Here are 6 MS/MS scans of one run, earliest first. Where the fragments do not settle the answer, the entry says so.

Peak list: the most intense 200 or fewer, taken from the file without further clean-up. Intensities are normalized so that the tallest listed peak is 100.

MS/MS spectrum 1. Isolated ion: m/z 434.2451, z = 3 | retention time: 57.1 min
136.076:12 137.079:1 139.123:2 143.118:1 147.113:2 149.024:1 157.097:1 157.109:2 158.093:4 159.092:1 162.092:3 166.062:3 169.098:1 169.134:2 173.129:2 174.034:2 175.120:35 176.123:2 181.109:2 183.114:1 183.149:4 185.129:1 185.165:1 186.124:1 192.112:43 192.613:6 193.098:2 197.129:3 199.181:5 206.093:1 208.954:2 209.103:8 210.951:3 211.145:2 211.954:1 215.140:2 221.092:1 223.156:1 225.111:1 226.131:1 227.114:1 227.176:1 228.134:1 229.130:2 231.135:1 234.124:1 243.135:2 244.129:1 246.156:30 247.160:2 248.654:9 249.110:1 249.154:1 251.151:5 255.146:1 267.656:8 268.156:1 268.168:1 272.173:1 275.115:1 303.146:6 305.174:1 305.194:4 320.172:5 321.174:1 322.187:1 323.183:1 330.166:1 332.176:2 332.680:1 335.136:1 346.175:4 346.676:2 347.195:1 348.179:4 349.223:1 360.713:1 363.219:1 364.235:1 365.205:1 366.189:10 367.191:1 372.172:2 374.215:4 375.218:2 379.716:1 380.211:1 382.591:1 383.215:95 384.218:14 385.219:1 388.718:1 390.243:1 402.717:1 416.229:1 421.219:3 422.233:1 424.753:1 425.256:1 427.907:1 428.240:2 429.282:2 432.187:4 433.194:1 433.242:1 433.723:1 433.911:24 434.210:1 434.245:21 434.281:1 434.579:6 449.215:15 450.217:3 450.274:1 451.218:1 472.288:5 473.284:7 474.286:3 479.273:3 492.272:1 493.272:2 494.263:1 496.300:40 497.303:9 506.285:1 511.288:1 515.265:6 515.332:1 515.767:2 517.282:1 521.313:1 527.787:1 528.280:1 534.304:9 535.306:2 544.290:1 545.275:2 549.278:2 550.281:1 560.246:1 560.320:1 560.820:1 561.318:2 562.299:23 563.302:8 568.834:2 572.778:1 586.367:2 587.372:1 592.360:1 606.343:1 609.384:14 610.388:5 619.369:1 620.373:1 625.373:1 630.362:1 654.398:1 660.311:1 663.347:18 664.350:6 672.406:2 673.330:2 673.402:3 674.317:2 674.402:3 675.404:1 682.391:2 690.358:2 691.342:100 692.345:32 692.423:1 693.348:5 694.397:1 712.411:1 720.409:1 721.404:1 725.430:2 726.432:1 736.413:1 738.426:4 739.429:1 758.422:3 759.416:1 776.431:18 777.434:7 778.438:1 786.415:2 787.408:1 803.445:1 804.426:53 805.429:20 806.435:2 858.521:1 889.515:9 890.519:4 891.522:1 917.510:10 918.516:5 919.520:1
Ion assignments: no assignments
Call: not identified
A peptide near this m/z would explain some peaks: YRELELIHAR/3 at m/z 433.91, with 175.120 [y1], 246.156 [y2], 320.172 [b2], 383.215 [y3], 449.215 [b3], 496.300 [y4], 562.299 [b4], 609.384 [y5], 691.342 [b5], 738.426 [y6], 804.426 [b6], 917.510 [b7]

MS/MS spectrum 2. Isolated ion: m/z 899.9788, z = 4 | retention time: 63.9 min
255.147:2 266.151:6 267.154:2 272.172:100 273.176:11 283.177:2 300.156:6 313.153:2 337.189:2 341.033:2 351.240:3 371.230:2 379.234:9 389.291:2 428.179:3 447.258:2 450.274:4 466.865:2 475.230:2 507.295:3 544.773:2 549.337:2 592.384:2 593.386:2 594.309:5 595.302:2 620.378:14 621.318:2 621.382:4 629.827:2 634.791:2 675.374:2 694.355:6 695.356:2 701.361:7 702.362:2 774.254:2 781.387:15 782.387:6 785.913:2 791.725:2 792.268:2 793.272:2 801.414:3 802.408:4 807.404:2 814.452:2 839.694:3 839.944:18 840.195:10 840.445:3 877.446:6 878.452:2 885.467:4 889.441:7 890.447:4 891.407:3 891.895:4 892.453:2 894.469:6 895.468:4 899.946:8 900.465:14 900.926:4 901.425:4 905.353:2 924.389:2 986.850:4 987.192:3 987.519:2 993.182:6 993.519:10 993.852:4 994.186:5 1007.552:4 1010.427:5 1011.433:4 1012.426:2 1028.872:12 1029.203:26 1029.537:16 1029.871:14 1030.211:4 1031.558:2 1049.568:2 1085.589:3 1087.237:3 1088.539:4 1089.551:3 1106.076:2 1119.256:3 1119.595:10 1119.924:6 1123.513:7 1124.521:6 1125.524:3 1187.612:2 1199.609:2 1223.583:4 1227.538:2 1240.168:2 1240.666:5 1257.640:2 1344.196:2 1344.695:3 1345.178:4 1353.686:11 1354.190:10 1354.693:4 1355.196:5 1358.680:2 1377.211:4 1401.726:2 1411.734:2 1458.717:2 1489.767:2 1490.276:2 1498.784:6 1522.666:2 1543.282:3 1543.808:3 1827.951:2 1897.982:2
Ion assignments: 255.147 [y2-NH3], 266.151 [internal-APP], 267.154 [internal-APP isotope], 272.172 [y2], 273.176 [y2 isotope], 300.156 [internal-AEV], 313.153 [internal-PQS], 337.189 [internal-APPA], 379.234 [internal-LAPP], 428.179 [internal-PQSD], 507.295 [b6], 592.384 [a7], 620.378 [b7], 621.382 [b7 isotope], 701.361 [y7], 702.362 [y7 isotope], 802.408 [y8], 839.694 [y33++++], 885.467 [y17++], 889.441 [y9], 890.447 [y9 isotope], 993.182 [y29+++], 993.519 [y29+++ isotope], 993.852 [y29+++ 2nd isotope], 994.186 [y29+++ 3rd isotope], 1049.568 [y20++], 1119.256 [y33+++], 1119.595 [y33+++ isotope], 1119.924 [y33+++ 2nd isotope], 1199.609 [y12-NH3], 1240.168 [y24++], 1240.666 [y24++ isotope], 1411.734 [b15-NH3], 1827.951 [b19]
Call: GLAPPALPQSDAPNVAAEKPKKAEVVESTSGGLDPR
P(correct): 90%
Calculated mass: 3595.8846 Da; Mass error: +0.4 ppm; Share of listed intensity explained: 40%; Order not shown by the fragments: G1-A3, P4-A6, P8-A12, P13-A16, A17-K19, P20-E27, S30-D34, P35-R36

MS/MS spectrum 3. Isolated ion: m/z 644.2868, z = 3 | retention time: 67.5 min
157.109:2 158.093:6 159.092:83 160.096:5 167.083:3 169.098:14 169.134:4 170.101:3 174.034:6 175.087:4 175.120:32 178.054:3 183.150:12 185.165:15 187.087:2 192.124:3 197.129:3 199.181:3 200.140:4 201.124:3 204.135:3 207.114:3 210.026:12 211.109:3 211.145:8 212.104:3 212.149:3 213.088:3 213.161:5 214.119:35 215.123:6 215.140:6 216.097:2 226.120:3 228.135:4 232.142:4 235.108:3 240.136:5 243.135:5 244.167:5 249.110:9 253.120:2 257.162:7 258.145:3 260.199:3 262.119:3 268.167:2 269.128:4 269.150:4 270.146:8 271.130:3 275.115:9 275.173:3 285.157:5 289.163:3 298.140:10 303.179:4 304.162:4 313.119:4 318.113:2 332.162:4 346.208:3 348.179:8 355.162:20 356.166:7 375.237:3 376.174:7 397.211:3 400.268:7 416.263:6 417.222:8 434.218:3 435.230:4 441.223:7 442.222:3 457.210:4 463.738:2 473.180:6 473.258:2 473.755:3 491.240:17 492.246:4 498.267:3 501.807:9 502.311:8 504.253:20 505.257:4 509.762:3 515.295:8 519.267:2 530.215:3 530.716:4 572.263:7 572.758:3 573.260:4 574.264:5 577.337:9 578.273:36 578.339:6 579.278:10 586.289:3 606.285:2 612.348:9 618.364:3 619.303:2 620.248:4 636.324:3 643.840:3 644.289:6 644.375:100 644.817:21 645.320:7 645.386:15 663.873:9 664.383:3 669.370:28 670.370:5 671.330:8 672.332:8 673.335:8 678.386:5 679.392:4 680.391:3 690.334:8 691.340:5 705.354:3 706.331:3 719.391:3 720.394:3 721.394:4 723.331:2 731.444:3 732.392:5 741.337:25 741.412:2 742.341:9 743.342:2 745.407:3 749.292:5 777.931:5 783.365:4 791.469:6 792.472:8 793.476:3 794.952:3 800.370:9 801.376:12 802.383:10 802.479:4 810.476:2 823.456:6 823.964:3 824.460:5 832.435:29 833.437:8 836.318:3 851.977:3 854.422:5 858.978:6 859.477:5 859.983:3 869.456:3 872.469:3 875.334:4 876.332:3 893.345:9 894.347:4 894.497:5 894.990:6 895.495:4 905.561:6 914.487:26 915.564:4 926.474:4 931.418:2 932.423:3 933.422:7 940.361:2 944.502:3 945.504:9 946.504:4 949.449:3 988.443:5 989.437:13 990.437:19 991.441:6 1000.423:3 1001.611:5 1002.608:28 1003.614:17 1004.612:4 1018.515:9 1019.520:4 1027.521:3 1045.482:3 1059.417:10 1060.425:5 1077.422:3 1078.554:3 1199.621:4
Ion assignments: 157.109 [y1-H2O], 158.093 [y1-NH3], 175.120 [y1], 232.142 [y2], 303.179 [y3], 318.113 [b3-H2O], 434.218 [y4], 473.180 [b4], 491.240 [y5], 492.246 [y5 isotope], 530.215 [b10-H2O++], 530.716 [b10-H2O++ isotope], 578.273 [y6], 579.278 [y6 isotope], 620.248 [b5], 644.289 [p+++], 723.331 [y7-H2O], 741.337 [y7], 742.341 [y7 isotope], 743.342 [y7 2nd isotope], 749.292 [b6], 836.318 [b7], 854.422 [y8], 875.334 [b8-H2O], 876.332 [b8-H2O isotope], 893.345 [b8], 894.347 [b8 isotope], 1059.417 [b10-H2O], 1060.425 [b10-H2O isotope], 1077.422 [b10]
Call: DGYHFESGPSLYSGMAGR
P(correct): 99%
Calculated mass: 1929.8316 Da; Mass error: +3.6 ppm; Share of listed intensity explained: 16%; Order not shown by the fragments: D1-H4, P9-S10

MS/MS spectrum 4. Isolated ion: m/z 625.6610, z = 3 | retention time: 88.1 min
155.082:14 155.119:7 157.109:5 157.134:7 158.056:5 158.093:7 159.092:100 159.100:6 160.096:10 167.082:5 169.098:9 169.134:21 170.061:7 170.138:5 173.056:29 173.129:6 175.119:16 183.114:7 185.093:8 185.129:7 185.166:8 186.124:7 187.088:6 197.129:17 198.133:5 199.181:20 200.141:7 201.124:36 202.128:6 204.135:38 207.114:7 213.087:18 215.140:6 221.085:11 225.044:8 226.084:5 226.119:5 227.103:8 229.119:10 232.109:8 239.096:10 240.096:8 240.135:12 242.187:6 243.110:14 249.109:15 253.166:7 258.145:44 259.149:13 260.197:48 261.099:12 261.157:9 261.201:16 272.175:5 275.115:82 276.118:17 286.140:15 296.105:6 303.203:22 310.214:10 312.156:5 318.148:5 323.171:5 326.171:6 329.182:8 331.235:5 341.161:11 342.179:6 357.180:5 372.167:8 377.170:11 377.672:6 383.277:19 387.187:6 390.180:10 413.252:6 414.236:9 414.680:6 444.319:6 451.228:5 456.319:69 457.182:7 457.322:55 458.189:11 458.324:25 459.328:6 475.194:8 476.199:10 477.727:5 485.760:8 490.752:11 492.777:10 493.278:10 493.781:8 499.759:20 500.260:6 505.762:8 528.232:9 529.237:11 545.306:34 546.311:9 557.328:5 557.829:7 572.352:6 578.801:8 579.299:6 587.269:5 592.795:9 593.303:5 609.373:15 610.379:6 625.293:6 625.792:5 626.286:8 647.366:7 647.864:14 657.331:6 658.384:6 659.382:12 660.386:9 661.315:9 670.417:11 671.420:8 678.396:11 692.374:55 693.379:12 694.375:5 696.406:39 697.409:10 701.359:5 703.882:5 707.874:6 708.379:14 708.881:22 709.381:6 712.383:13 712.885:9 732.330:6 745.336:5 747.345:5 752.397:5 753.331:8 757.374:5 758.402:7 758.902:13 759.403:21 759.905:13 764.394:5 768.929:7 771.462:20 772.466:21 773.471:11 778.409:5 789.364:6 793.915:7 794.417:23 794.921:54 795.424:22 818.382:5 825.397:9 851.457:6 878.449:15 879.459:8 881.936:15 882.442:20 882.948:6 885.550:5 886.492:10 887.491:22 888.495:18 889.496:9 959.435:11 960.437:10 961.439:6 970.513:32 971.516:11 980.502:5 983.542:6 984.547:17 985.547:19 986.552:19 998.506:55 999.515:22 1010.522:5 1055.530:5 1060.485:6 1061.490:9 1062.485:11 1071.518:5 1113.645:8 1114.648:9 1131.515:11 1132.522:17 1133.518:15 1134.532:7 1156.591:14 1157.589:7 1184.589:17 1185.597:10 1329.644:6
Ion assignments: no assignments
Call: none found

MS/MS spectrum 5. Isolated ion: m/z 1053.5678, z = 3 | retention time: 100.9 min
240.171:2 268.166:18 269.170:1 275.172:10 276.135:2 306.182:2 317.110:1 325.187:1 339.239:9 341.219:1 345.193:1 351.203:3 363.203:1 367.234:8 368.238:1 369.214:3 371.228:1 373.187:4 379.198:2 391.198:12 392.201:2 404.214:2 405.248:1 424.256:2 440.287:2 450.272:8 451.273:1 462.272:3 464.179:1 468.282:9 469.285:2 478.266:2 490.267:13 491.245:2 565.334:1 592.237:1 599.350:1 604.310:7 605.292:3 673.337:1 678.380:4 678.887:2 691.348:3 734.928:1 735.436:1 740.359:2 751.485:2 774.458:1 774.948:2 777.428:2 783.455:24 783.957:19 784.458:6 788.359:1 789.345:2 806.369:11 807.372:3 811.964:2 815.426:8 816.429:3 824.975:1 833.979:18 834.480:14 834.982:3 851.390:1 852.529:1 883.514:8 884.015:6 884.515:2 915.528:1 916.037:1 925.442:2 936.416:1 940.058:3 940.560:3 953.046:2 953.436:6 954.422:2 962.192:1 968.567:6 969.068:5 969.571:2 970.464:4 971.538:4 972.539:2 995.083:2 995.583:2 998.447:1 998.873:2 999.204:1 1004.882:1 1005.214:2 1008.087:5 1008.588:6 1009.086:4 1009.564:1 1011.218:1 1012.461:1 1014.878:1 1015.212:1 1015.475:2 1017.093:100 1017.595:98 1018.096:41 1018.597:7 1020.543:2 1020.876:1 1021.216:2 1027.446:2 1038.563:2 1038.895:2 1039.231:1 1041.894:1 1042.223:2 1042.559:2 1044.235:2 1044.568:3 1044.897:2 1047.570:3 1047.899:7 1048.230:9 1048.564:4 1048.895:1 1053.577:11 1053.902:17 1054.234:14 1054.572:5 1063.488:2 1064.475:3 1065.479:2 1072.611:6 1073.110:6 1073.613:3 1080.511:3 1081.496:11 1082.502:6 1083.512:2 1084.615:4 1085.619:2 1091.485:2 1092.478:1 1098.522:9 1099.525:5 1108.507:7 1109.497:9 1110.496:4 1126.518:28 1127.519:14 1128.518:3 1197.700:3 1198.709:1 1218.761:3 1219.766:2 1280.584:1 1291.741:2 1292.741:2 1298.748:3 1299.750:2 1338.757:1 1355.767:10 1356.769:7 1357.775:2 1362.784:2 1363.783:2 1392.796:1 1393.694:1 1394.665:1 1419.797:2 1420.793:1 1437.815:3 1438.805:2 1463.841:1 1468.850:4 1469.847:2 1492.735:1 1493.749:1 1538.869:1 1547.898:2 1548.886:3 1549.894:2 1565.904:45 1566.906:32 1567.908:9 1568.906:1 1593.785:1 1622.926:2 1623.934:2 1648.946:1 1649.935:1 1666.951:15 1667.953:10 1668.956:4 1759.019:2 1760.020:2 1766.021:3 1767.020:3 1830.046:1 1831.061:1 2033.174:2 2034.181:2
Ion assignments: no assignments
Call: not identified

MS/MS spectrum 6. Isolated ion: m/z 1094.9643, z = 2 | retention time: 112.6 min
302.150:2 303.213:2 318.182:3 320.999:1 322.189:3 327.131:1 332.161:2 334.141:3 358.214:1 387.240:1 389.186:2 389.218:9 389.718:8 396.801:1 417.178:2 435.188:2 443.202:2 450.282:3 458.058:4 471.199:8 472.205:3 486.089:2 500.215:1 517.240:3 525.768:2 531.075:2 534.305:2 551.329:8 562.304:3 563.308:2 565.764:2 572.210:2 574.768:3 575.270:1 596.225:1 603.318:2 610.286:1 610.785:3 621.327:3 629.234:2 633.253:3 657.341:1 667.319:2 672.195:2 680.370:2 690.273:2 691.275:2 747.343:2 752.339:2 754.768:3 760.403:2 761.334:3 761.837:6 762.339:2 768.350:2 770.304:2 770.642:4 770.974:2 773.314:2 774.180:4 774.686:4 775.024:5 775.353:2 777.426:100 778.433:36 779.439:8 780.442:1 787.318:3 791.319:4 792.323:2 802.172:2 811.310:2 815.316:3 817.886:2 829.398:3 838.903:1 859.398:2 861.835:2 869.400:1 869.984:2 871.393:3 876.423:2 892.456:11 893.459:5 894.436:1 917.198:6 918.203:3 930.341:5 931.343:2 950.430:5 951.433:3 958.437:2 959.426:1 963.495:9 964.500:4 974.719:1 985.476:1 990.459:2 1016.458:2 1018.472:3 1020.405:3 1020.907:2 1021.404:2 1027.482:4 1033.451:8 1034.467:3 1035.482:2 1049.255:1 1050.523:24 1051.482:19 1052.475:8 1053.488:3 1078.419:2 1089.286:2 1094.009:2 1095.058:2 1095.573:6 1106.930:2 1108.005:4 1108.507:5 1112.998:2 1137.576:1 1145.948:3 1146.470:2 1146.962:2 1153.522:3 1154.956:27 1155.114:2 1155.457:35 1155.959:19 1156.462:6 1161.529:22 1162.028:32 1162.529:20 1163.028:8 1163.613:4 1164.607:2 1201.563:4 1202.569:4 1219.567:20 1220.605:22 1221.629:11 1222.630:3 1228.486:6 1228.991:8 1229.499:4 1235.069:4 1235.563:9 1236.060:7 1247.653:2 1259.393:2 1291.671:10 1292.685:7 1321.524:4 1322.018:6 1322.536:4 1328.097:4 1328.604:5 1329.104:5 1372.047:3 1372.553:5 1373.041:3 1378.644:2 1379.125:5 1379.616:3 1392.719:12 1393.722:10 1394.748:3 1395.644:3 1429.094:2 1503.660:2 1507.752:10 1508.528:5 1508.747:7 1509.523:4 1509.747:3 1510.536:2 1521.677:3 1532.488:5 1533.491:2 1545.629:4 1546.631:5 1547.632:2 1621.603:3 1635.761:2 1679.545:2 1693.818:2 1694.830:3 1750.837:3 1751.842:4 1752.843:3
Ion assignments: no assignments
Call: unidentified

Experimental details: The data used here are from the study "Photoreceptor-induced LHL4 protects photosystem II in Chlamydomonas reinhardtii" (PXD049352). Source organism: Chlamydomonas reinhardtii. Peptides were produced with trypsin as the protease. These spectra were measured on Orbitrap Exploris 480.